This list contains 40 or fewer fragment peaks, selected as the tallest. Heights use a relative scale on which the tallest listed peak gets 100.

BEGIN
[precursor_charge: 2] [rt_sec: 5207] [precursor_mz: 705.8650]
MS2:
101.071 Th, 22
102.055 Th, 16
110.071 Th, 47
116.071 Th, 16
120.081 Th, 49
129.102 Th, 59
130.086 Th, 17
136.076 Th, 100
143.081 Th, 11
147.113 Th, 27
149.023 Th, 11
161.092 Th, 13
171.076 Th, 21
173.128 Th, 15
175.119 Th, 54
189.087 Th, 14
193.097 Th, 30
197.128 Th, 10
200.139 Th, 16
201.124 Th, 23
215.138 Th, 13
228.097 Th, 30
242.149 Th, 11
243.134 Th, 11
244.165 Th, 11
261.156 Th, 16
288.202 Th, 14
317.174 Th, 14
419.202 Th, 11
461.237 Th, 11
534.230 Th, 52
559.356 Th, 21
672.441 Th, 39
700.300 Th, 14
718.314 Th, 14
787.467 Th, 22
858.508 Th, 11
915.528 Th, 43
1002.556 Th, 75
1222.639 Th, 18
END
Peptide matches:
- STGYSGADISVVVR, 99%
PTMs: none
Formula: C60H99N17O22
Calculated monoisotopic mass: 1409.7151 Da
Precursor error: +0.3 ppm
Intensity explained: 49%
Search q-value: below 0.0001
From protein: vesicle-fusing ATPase (G4VPD0)
Position in protein: 321-334
Neutral mass: 1409.715 Da
Fragment annotation:
136.08	Imm-Y
1002.56	y10
175.12	y1
915.53	y9
672.44	y6
228.10	b3-H2O
201.12	int(IS)
787.47	y7
559.36	y5
171.08	b2-H2O
1222.64	y12
173.13	int(IS-CO)
189.09	b2
161.09	a2
858.51	y8

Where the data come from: The sample was obtained from Schistosoma mansoni. Recorded for this sample: material: male posterior third (back end); time: adult, 45 days after mouse infection; sex: male. Cleaved with trypsin.